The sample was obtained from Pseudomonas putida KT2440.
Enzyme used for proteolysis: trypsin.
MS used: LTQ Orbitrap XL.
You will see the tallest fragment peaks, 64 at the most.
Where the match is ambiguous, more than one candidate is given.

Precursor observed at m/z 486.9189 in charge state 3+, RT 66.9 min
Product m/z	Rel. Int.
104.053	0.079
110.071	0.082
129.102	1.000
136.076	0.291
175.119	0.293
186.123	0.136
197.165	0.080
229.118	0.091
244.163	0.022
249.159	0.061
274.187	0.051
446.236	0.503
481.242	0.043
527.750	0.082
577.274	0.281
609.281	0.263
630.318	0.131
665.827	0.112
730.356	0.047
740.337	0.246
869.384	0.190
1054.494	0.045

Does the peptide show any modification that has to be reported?
Modifications to report: none.

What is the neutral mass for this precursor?
It is 1457.735 Da, since (m/z − 1.00728) × 3 gives that value.

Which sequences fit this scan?
KLYGKEYMGVDR (prob. 0.99)

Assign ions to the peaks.
immonium M at 104.053, immonium Y at 136.076, y1 at 175.119, internal-GK at 186.123, y4 at 446.236, precursor-NH3³⁺ at 481.242, y9²⁺ at 527.750, y5 at 577.274, y10²⁺ at 609.281, y11²⁺ at 665.827, y6 at 740.337, y7 at 869.384, y9 at 1054.494

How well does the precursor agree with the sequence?
The expected m/z is 486.9185, making the error +0.8 ppm.

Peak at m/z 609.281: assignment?
Ion y10²⁺ is the peak at m/z 609.281: the last 10 residues (YGKEYMGVDR), charge 2+.

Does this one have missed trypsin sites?
Missed sites: 2, after K1 and K5.